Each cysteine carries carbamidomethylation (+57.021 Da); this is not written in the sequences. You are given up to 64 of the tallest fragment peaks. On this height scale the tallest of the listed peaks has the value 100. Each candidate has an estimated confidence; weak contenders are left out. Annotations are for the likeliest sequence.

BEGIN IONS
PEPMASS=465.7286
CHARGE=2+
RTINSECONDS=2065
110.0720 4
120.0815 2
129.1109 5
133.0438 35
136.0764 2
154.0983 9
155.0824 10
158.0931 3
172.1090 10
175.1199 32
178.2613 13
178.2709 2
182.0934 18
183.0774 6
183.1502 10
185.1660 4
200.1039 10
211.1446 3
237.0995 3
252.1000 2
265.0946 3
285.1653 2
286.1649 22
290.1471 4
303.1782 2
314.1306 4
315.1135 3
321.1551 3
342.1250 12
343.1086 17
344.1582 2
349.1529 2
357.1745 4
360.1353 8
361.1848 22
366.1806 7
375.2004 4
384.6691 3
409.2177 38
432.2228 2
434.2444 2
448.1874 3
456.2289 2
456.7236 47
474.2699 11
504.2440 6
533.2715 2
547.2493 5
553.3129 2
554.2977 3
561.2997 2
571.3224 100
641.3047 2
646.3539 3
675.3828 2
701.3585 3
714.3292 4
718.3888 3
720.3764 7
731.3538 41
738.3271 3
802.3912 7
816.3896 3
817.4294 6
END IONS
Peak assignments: 175.1199 y1; 290.1471 y2; 361.1848 y3; 474.2699 y4; 571.3224 y5; 286.1649 y5^2; 731.3538 y6; 366.1806 y6^2; 802.3912 y7; 200.1039 b2; 360.1353 b3; 641.3047 b6; 158.0931 y1-17; 344.1582 y3-17; 553.3129 y5-18; 554.2977 y5-17; 714.3292 y6-17; 357.1745 y6-18^2; 182.0934 b2-18; 183.0774 b2-17; 342.1250 b3-18; 343.1086 b3-17; 738.3271 b7-18; 172.1090 a2; 456.7236 p-18^2; 183.1502 int(PI-28); 211.1446 int(PI); 133.0438 immonium C(cam)
First choice: QACPIADR - near certain
Modifications: only the fixed ones | Calculated monoisotopic mass: 929.4389 Da | Error: +4.0 ppm | Intensity explained: 72% | Cleavages seen: 7 of 7 | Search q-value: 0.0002 | Organism: Rhizobium etli | Precursor neutral mass: 929.443 Da

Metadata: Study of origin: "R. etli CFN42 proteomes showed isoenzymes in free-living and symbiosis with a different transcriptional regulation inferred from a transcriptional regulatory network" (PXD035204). Material from Rhizobium etli CFN 42 was analysed. The sample: strain: CFN42; material: bacteroids from root nodules; setting: symbiosis with Phaseolus vulgaris; time: 18 days post-inoculation. Peptides were generated by digestion with trypsin. Spectra were recorded on LTQ using HCD fragmentation.